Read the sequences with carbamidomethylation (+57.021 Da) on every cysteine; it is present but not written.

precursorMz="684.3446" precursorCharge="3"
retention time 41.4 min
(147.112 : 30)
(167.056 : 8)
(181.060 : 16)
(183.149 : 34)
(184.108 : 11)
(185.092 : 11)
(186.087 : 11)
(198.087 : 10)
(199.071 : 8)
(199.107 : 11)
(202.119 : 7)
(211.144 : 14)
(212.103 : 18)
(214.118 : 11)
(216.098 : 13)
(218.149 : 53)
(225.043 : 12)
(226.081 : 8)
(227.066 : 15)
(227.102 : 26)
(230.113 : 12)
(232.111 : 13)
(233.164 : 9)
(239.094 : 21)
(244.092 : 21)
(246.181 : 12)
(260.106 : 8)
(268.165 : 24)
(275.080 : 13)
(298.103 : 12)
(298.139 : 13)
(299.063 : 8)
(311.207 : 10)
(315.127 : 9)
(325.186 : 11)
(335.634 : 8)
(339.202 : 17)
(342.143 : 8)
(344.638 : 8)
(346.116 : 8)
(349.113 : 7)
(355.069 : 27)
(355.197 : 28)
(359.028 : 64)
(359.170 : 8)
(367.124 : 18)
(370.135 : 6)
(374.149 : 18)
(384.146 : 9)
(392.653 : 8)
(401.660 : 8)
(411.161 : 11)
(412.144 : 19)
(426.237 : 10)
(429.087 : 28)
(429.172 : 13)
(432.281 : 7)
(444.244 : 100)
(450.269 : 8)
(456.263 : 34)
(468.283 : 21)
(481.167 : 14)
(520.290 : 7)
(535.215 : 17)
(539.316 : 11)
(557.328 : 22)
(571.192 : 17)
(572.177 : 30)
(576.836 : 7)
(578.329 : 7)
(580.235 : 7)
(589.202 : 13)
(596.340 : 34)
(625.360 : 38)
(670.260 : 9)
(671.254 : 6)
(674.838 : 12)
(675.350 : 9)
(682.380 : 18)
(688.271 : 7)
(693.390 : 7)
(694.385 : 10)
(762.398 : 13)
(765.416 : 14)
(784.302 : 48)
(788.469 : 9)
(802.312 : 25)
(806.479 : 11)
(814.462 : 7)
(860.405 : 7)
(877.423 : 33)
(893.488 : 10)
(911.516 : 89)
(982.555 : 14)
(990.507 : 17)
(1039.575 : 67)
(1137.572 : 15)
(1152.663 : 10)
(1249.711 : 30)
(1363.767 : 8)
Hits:
1) QDANCVNPLGAPEKLPEAK | confident
Mods: only the fixed ones; Chemical formula: C87H143N25O30S; Mass error: -1.6 ppm; Matched intensity: 64%; Bonds covered: 15 of 18; Precursor neutral mass: 2050.012 Da; Order taken from the database: Q1-D2, E13-K14, P16-E17
Peak assignments: 147.11 = y1; 218.15 = y2; 444.24 = y4; 557.33 = y5; 814.46 = y7; 911.52 = y8; 456.26 = y8++; 982.56 = y9; 1039.58 = y10; 520.29 = y10++; 1152.66 = y11; 576.84 = y11++; 1249.71 = y12; 625.36 = y12++; 682.38 = y13++; 244.09 = b2; 315.13 = b3; 429.17 = b4; 589.20 = b5; 688.27 = b6; 802.31 = b7; 426.24 = y4-H2O; 539.32 = y5-H2O; 226.08 = b2-H2O; 227.07 = b2-NH3; 298.10 = b3-NH3; 411.16 = b4-H2O; 412.14 = b4-NH3; 571.19 = b5-H2O; 572.18 = b5-NH3; 670.26 = b6-H2O; 784.30 = b7-H2O; 216.10 = a2; 183.15 = internal PL-CO; 184.11 = internal NP-CO; 186.09 = internal AN; 199.11 = internal PE-CO; 211.14 = internal PL; 212.10 = internal NP; 214.12 = internal VN; 227.10 = internal PE; 232.11 = internal CV-CO; 260.11 = internal CV; 268.17 = internal PLG; 275.08 = internal NC; 298.14 = internal APE; 325.19 = internal NPL; 339.20 = internal PLGA; 346.12 = internal ANC; 355.20 = internal PEK; 374.15 = internal NCV; 468.28 = internal PEKL

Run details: This one is from Homo sapiens. The sample: clinical group: rheumatoid arthritis; material: CD19+ B cells; treatment: tocilizumab; time: 4 months; method: LC-MS/MS Q Exactive. The sample was digested using trypsin. The method of fragmentation was HCD.